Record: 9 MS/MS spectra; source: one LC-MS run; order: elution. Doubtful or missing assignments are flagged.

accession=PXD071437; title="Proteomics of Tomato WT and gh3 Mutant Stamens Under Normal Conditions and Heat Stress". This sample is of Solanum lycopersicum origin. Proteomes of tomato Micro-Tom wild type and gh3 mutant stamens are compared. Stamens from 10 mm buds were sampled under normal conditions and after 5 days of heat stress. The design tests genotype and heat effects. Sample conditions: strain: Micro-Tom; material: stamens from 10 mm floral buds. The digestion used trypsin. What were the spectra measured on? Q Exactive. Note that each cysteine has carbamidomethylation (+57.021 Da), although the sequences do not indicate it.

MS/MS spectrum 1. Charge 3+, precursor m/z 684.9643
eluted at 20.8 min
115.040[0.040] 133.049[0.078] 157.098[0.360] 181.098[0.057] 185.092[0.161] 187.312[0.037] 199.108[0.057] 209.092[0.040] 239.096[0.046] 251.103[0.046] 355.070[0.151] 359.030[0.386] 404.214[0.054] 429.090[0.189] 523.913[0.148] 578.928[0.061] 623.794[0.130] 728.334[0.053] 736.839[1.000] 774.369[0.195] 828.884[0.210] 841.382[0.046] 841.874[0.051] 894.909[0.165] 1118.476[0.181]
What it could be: no reliable match

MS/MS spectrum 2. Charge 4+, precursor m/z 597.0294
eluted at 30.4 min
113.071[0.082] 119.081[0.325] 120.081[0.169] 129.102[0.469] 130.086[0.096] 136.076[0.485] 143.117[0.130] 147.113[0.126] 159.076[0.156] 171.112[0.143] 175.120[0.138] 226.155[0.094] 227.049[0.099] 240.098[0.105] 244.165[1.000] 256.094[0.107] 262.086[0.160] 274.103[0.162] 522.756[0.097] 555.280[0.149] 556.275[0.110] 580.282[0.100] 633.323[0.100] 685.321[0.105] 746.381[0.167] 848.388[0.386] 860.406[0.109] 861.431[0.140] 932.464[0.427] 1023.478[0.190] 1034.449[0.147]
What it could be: no confident match

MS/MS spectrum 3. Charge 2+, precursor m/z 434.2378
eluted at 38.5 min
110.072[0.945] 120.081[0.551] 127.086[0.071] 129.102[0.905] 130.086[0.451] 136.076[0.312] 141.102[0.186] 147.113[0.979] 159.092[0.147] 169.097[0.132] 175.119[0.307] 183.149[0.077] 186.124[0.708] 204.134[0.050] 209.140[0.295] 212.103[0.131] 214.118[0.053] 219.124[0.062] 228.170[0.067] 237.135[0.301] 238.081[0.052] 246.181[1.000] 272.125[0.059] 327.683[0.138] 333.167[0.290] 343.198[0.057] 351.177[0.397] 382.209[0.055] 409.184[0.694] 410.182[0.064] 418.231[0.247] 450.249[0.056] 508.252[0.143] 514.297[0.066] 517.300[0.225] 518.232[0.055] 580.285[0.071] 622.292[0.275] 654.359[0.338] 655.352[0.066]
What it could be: no reliable match

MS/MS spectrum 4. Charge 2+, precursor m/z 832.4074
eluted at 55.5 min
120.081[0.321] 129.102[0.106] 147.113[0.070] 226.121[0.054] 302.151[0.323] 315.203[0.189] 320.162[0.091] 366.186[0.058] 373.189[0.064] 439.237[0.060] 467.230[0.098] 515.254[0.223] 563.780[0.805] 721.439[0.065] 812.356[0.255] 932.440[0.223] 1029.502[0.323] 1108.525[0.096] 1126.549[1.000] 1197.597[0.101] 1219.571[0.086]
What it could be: no peptide assigned

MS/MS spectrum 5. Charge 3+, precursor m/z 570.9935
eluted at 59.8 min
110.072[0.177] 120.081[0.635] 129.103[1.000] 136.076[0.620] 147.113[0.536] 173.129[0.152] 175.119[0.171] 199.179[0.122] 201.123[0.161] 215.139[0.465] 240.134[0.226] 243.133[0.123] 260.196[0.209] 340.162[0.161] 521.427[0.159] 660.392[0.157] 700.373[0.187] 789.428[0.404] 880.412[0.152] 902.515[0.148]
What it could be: {"IEKVPGGQLEDSVVLK": "90%"}
Chemical formula: C76H131N19O25
Precursor mass error: +1.4 ppm
Backbone bonds with an ion: 6 of 15
Ions assigned:
- y1 +K, 147.113
- y2 +L, 260.196
- y6, 660.392
- y7 +E, 789.428
- y8 +L, 902.515
- b2 +IE, 243.133
- y1-H2O, 129.103
- a2, 215.139
- int. PGGQ, 340.162

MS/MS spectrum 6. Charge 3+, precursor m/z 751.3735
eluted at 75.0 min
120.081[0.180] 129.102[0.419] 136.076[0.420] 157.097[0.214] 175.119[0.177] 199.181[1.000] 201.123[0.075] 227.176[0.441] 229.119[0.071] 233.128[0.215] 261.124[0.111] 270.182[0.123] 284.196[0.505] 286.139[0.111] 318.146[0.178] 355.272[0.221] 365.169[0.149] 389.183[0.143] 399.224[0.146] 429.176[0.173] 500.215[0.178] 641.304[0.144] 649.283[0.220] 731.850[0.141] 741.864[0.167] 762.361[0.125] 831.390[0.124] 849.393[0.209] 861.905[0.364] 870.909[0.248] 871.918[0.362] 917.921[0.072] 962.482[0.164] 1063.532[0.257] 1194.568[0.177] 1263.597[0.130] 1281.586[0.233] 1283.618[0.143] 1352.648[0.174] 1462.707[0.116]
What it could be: unknown

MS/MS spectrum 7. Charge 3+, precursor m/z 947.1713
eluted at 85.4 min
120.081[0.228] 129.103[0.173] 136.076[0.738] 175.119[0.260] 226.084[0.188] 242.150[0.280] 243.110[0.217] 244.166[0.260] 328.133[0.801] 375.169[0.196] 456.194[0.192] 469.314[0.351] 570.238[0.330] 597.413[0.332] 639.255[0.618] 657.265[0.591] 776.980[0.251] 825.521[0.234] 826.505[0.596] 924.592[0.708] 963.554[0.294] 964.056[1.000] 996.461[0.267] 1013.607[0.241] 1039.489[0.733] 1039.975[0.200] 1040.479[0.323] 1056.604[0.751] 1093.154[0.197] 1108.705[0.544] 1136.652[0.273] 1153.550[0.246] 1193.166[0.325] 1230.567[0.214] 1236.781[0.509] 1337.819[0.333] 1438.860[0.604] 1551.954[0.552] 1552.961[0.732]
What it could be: no reliable match

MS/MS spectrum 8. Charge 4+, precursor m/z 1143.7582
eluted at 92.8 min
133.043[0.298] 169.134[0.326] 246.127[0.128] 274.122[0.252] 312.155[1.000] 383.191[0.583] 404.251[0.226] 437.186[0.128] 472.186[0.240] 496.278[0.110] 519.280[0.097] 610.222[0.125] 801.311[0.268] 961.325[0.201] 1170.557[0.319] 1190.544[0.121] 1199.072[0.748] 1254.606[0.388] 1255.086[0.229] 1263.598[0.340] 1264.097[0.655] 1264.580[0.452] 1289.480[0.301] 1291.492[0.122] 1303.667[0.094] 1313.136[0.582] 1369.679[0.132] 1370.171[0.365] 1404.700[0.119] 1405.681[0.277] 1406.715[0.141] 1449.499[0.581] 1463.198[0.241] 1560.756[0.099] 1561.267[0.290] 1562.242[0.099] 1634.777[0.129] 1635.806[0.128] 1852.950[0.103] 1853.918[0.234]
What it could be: not identified

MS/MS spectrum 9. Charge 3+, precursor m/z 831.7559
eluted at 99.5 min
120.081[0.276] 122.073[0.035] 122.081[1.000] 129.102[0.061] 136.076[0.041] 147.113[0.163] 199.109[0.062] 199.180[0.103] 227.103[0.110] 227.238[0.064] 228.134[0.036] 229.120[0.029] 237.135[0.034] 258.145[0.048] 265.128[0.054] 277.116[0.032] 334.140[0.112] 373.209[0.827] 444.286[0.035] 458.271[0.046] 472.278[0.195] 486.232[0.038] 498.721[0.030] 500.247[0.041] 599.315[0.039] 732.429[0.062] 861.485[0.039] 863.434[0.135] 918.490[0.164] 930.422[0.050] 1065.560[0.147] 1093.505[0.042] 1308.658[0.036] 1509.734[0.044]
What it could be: unassigned